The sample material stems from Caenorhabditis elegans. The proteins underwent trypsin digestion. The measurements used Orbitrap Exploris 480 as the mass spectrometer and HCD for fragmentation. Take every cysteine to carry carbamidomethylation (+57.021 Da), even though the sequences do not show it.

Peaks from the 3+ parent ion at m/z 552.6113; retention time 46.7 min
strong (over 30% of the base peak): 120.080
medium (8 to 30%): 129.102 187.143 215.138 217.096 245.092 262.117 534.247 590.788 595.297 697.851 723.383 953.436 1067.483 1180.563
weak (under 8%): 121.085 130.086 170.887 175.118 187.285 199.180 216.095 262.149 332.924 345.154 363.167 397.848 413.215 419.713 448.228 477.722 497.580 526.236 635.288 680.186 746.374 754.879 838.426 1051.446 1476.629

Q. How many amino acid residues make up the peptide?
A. A total of 13 residues.

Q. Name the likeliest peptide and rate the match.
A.
* FNTILNDDKFWSR (confidence 99%)

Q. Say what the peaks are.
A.
120.080 imm F
121.085 imm F 13C
175.118 y1
187.143 int TI-CO
215.138 int TI
216.095 int NT
245.092 b2-NH3
262.117 b2
262.149 y2
345.154 b3-H2O
363.167 b3
419.713 y6++
448.228 y3
534.247 y8++
590.788 y9++
595.297 y4
697.851 b11++
723.383 y5
746.374 y12-NH3++
754.879 y12++
838.426 y6
953.436 y7
1067.483 y8
1180.563 y9

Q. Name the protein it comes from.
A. F-box/WD repeat-containing protein mec-15 (mec-15, Q22071), residues 40 to 52.

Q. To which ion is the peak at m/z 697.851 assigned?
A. What appears at m/z 697.851 is b11++, namely the first 11 residues (FNTILNDDKFW), charge 2+.

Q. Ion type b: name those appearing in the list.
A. b2, b3 and b11.

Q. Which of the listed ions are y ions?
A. y1, y2, y3, y4, y5, y6, y7, y8, y9 and y12.